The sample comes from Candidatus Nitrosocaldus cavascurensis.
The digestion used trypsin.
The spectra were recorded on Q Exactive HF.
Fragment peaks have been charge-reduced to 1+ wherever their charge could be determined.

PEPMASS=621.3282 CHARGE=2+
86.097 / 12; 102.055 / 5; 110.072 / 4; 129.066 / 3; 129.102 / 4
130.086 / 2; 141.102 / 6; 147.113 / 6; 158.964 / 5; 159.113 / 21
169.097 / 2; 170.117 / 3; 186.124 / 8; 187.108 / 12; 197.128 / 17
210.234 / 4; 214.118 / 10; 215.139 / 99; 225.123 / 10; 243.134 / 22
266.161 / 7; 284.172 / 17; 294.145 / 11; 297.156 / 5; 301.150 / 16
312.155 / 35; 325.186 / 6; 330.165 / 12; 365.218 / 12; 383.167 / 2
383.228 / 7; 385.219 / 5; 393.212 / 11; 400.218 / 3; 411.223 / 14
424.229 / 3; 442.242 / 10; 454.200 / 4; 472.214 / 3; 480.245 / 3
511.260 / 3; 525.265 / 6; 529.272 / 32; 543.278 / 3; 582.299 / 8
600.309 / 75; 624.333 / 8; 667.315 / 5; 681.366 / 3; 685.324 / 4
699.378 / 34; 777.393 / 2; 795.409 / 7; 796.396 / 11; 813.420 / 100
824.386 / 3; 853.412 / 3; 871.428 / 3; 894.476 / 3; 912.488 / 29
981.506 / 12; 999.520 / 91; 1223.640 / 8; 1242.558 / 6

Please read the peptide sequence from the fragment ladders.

Converting the precursor at m/z 621.3282 (2+) to neutral mass gives 1240.642 Da.

The y series goes from the C-terminus, and its starting value is water plus a proton (19.018):
y1 147.113: +128.095 = K
y2 284.172: +137.059 = H
y3 385.219: +101.047 = T
y4 442.242: +57.023 = G
y5 529.272: +87.030 = S
y6 600.309: +71.037 = A
y7 699.378: +99.069 = V
y8 813.420: +114.042 = N
y9 912.488: +99.068 = V
y10 999.520: +87.032 = S
MH+ - last y ion: 242.13 = a gap that may be E + L/I, or K + N (this step gives no order)

b-ion ladder, read starting at the N-terminus, from a single proton (1.007):
b2 243.134: +242.127 = a gap that may be E + L/I, or K + N (this step gives no order)
b3 330.165: +87.031 = S
b5 543.278: +213.113 = a gap that may be G + R, or N + V (this step gives no order)

Combined: [242.127 Da]SVNVASGTHK. These steps give only the mass of each gap.

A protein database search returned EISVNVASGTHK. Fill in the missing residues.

242.127 Da is EI, whose residues add up to 242.127.
The peptide's calculated mass is 1240.641 Da.

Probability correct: 0.99
Explained peaks: L/I immonium = 86.10, a1 = 102.06, H immonium = 110.07, y1-H2O = 129.10, y1-NH3 = 130.09, y1 = 147.11, int. SV-CO = 159.11, int. SV-H2O = 169.10, int. VN-CO = 186.12, int. SV = 187.11, int. VN = 214.12, a2 = 215.14, b2-H2O = 225.12, b2 = 243.13, y2-H2O = 266.16, y2 = 284.17, int. SVN = 301.15, b3-H2O = 312.16, b3 = 330.17, int. SGTH = 383.17, y3 = 385.22, int. SVNV = 400.22, b4-H2O = 411.22, y4-H2O = 424.23, y4 = 442.24, y5-H2O = 511.26, b5-H2O = 525.27, y5 = 529.27, b5 = 543.28, y6-H2O = 582.30, y6 = 600.31, b6-H2O = 624.33, y7-H2O = 681.37, y7 = 699.38, y8-H2O = 795.41, y8-NH3 = 796.40, y8 = 813.42, y9-H2O = 894.48, y9 = 912.49, y10-H2O = 981.51, y10 = 999.52